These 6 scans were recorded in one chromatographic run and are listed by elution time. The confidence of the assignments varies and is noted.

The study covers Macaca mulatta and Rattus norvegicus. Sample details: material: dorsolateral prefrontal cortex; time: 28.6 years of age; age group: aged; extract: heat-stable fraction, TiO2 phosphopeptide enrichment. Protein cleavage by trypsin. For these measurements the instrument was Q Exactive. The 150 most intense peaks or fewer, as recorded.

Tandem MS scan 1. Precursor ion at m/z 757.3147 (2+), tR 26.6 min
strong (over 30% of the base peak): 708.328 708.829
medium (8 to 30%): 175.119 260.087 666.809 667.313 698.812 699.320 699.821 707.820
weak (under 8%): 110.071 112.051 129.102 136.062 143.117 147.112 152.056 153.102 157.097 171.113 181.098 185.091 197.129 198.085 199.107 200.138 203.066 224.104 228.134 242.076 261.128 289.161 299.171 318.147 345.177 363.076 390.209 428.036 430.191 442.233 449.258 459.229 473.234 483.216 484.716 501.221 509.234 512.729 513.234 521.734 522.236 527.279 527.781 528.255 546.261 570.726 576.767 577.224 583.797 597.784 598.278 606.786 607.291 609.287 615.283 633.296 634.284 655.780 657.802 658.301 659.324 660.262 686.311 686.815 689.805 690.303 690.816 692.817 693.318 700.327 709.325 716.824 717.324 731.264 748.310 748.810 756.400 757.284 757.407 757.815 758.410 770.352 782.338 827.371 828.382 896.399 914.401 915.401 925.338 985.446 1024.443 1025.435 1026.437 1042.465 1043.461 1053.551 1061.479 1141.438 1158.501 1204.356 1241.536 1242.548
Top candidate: SDGLGASGHSSS[+79.9663]TNR at M+1 [weak]; SDGLGASGHSS[+79.9663]STNR at M+1 [weak]; SDGLGASGHS[+79.9663]SSTNR at M+1 [very weak]
Ion assignments, taking the likeliest candidate:
175.119 y1
260.087 b3
707.820 precursor-98^2+
1042.465 y11-98
914.401 y9-98
633.296 y6-98
827.371 y8-98
770.352 y7-98
607.291 y13-98^2+ M+1
606.786 y13-98^2+
203.066 b2
521.734 y11-98^2+
1043.461 y11-98 M+1
782.338 b9
915.401 y9-98 M+1
985.446 y10-98
546.261 y5-98
731.264 y6
390.209 y3
228.134 internal GLG
522.236 y11-98^2+ M+1
1025.435 b12-98
828.382 y8-98 M+1
289.161 y2
655.780 y13^2+
430.191 b5
299.171 internal GLGA
483.216 b6-18
1026.437 b12-98 M+1
570.726 y11^2+
459.229 y4-98
242.076 b3-18
110.071 Imm-H

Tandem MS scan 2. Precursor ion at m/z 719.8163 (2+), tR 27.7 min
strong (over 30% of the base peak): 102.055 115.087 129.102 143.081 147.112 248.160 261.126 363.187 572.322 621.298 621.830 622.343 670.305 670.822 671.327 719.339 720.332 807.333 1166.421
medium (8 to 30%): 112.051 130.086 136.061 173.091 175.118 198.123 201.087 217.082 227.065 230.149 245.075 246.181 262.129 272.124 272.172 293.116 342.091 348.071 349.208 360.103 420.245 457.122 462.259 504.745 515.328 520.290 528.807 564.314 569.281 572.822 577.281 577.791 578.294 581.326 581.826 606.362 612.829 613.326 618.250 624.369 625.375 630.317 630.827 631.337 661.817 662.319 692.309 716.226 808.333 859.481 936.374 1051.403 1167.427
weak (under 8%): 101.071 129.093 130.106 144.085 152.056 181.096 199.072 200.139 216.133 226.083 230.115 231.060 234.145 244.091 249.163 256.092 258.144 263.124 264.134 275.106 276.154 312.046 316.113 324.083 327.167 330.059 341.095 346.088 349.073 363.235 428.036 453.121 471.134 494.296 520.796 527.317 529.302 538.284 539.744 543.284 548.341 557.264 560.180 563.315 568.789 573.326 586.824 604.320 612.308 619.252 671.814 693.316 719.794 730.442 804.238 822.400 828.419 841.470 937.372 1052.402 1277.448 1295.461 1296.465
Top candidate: AAEDDKDDDVDTK at M+2 [strong]
Modifications: none | Stretches of unproven order: D4-K6
Ion assignments:
129.102 y1-18
143.081 b2
115.087 a2
248.160 y2
147.112 y1
807.333 y7
363.187 y3
102.055 Imm-E
692.309 y6
462.259 y4
130.086 y1-17
342.091 internal EDD-18
577.281 y5
360.103 internal EDD
808.333 y7 M+1
230.149 y2-18
272.124 b3
316.113 internal AED
693.316 y6 M+1
130.106 y1-18 M+1
346.088 internal DDD
144.085 b2 M+1
249.163 y2 M+1

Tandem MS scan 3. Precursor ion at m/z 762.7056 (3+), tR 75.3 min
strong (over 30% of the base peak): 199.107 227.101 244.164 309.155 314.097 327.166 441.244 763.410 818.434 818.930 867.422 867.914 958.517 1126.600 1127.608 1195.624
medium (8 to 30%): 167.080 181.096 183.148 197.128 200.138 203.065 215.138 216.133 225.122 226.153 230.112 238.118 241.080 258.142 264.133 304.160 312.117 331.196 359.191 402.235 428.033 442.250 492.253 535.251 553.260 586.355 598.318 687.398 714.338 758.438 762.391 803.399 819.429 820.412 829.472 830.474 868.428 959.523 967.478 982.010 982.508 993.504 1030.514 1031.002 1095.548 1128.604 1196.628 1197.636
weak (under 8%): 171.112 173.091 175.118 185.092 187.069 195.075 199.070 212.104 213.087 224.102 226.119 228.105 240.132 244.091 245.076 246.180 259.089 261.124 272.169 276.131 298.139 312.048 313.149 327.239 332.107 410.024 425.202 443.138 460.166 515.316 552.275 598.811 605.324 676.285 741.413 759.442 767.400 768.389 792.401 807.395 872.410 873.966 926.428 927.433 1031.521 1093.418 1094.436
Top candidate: PEPTQPGASKS[+79.9663]PAEAATALASPK [very strong]
Modifications: phosphorylation on S11 | Stretches of unproven order: P1-E2, P3-T4, P6-K10, P12-A13, P22-K23
Ion assignments:
199.107 a2
227.101 b2
867.422 y18^2+
309.155 internal PTQ-18
818.434 y18-98^2+
958.517 y10
1126.600 y12
441.244 internal PGASK
244.164 y2
327.166 internal PTQ
1127.608 y12 M+1
1195.624 y13-98
818.930 y18-98^2+ M+1
829.472 y9
819.429 y18-98^2+ M+2
216.133 internal SK
331.196 y3
758.438 y8
1030.514 y21^2+
553.260 b5
1196.628 y13-98 M+1
226.153 y2-18
687.398 y7
993.504 b10
959.523 y10 M+1
830.474 y9 M+1
598.318 y13-98^2+
167.080 internal SP-18
586.355 y6
535.251 b5-18
442.250 internal PGASK M+1
230.112 internal TQ
1197.636 y13-98 M+2
402.235 y4
1128.604 y12 M+2
425.202 b4
228.105 b2 M+1
741.413 y8-17
759.442 y8 M+1
313.149 internal PGAS
298.139 internal PAE
552.275 internal PTQPGA
212.104 internal TQ-18
226.119 internal QP
173.091 internal AT
185.092 internal SP
515.316 y5

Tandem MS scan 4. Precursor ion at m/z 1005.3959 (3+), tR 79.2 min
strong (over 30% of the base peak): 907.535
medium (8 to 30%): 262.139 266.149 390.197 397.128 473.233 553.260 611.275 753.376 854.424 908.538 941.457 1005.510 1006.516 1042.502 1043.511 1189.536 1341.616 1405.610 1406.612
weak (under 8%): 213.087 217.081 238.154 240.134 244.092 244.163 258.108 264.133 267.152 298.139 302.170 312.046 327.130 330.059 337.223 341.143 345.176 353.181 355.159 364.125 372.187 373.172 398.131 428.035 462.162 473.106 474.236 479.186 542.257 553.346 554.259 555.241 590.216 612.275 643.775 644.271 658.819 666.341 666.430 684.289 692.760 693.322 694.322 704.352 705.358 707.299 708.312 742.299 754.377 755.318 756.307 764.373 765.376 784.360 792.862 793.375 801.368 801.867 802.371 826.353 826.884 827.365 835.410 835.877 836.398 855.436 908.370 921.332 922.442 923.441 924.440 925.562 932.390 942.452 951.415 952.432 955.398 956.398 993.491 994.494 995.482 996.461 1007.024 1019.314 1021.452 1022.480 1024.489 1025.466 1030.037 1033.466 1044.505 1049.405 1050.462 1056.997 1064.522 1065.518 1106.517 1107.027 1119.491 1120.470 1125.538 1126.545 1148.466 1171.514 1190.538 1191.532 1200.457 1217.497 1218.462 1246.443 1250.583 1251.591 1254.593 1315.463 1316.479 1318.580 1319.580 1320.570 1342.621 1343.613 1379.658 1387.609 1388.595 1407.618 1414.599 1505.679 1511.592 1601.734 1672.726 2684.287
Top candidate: SEKQS[+79.9663]S[+79.9663]PDQVS[+79.9663]PVSEM[+15.9949]TSTSLYQDK [strong]
Modifications: phosphorylation on S5, phosphorylation on S6, phosphorylation on S11 and oxidation on M16 | Stretches of unproven order: S1-E2, S5-D8, Q9-V10, P12-V13, D24-K25
Ion assignments:
1405.610 y12
1042.502 y9
941.457 y8
553.260 y4
1406.612 y12 M+1
1341.616 y12-64
753.376 y6
854.424 y7
1189.536 y10
262.139 y2
390.197 y3
1043.511 y9 M+1
473.233 b4
1342.621 y12-64 M+1
1125.538 y10-64
1407.618 y12 M+2
923.441 y8-18
801.368 y14^2+
364.125 internal VS[+79.9663]P
1190.538 y10 M+1
1315.463 b11-98
1318.580 y11
801.867 y14^2+ M+1
666.341 y5
1246.443 b10
372.187 y3-18
373.172 y3-17
554.259 y4 M+1
302.170 internal TSL
1601.734 y14
1126.545 y10-64 M+1
924.440 y8-18 M+1
345.176 b3
754.377 y6 M+1
1319.580 y11 M+1
341.143 internal PDQ
1044.505 y9 M+2
217.081 b2
542.257 b5-98
921.332 b8-98
1343.613 y12-64 M+2
1387.609 y12-18
1148.466 b10-98
802.371 y14^2+ M+2
1388.595 y12-17
1191.532 y10 M+2
835.877 y15-98^2+
474.236 b4 M+1
1024.489 y9-18
1019.314 b8
792.862 y14-17^2+

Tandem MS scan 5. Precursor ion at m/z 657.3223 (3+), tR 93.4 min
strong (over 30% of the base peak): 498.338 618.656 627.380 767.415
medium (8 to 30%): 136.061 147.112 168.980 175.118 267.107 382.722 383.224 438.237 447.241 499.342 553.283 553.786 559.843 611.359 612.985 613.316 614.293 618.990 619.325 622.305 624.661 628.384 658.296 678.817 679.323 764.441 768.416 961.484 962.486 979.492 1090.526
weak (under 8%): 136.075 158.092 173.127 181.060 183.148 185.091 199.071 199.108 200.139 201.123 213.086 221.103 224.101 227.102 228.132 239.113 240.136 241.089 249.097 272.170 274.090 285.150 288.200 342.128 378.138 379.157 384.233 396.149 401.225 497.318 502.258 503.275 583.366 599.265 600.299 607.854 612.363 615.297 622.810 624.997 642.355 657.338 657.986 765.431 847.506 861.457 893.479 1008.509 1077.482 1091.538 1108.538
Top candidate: RLNINSS[+79.9663]PDEHEPLLR [moderate]; RLNINS[+79.9663]SPDEHEPLLR [very weak]
Ion assignments, taking the likeliest candidate:
498.338 y4
627.380 y5
767.415 b7-98
175.118 y1
553.283 y9^2+
611.359 b5
764.441 y6
499.342 y4 M+1
382.722 y6^2+
267.107 internal EH
438.237 y7-18^2+
768.416 b7-98 M+1
553.786 y9^2+ M+1
624.661 precursor-98^3+
628.384 y5 M+1
979.492 b9-98
383.224 y6^2+ M+1
447.241 y7^2+
249.097 internal EH-18
1008.509 y8
378.138 internal EHE-18
612.363 b5 M+1
1108.538 b10-98
228.132 internal LN
185.091 internal PD-28
384.233 b3
497.318 b4
288.200 y2
239.113 internal EH-28
213.086 internal PD
893.479 y7
227.102 internal EP
199.108 internal EP-28
583.366 a5
624.997 precursor-98^3+ M+1
200.139 internal LN-28
342.128 internal PDE
396.149 internal EHE
158.092 y1-17

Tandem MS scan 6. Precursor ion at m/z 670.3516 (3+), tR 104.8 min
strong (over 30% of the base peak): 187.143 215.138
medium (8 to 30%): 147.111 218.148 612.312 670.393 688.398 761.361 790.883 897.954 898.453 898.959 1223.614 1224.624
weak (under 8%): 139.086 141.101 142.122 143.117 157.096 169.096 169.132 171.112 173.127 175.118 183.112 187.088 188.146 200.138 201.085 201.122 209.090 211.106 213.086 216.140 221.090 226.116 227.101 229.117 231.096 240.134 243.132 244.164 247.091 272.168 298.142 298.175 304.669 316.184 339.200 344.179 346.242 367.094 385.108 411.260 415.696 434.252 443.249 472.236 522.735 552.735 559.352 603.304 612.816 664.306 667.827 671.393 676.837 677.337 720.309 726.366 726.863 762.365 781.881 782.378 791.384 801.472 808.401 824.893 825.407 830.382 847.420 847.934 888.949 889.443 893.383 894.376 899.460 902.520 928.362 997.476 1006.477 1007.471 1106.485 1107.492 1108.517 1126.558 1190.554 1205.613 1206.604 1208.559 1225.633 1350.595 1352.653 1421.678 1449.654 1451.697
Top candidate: TITLEVEPSDTIENVKAK with a sodium ion in place of a proton (+21.982 Da) (unlocalised) [strong]
Ion assignments:
187.143 a2
215.138 b2
897.954 y16^2+
898.453 y16^2+ M+1
1223.614 y11
688.398 y6
612.312 y11^2+
1224.624 y11 M+1
898.959 y16^2+ M+2
790.883 y14^2+
147.111 y1
218.148 y2
791.384 y14^2+ M+1
726.366 y13^2+
344.179 internal TLE
316.184 b3
298.175 b3-18
201.122 y2-17
188.146 a2 M+1
888.949 y16-18^2+
559.352 y5
229.117 internal EV
346.242 y3
612.816 y11^2+ M+1
781.881 y14-18^2+
1208.559 b11
1352.653 y12
676.837 y12^2+
847.420 y15^2+
243.132 internal LE
667.827 y12-18^2+
1225.633 y11 M+2
889.443 y16-18^2+ M+1
902.520 y8
200.138 y2-18
216.140 b2 M+1
726.863 y13^2+ M+1
1126.558 y10
1206.604 y11-17
443.249 y8-17^2+
1205.613 y11-18
1190.554 b11-18
899.460 y16^2+ M+3
603.304 y11-18^2+
801.472 y7
782.378 y14-18^2+ M+1
411.260 b4-18
677.337 y12^2+ M+1
227.101 internal EP
209.090 internal EP-18
211.106 internal EV-18